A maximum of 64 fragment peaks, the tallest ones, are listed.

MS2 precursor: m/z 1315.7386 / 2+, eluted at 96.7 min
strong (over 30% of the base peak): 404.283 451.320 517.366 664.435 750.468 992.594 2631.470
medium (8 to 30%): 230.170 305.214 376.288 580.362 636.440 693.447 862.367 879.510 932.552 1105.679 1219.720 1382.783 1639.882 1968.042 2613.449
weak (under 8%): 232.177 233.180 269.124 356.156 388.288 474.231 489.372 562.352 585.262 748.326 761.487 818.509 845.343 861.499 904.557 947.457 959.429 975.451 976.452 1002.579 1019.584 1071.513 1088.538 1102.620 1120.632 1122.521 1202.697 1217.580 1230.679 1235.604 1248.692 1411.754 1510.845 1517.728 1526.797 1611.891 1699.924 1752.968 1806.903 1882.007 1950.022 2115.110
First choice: [TMTpro]-VLFPGNSTQYNILEGLEK[TMTpro]
Estimated confidence: 99%
Precursor error: +0.5 ppm
Share of listed intensity explained: 79%
Bonds covered: 17 of 17
Precursor neutral mass: 2629.463 Da
Order not shown by the fragments: none
Assigned peaks:
451.320 y1
580.362 y2
693.447 y3
750.468 y4
879.510 y5
992.594 y6
1105.679 y7
1219.720 y8
1382.783 y9
1510.845 y10
1611.891 y11
404.283 b1
517.366 b2
664.435 b3
761.487 b4
818.509 b5
932.552 b6
1019.584 b7
1120.632 b8
1248.692 b9
1411.754 b10
562.352 y2-18
861.499 y5-18
1202.697 y8-17
1950.022 y15-17
1102.620 b8-18
1230.679 b9-18
376.288 a1
489.372 a2
636.440 a3
904.557 a6
269.124 int PGN
356.156 int PGNS
585.262 int PGNSTQ
305.214 intact tag

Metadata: In terms of species, the sample is from Rattus norvegicus. The sample: material: hippocampus; time: aged (70 weeks old at start); tmt mix: ethanol gavage and water gavage rats; fraction: 13. Protein cleavage by trypsin. Recorded on Q Exactive HF.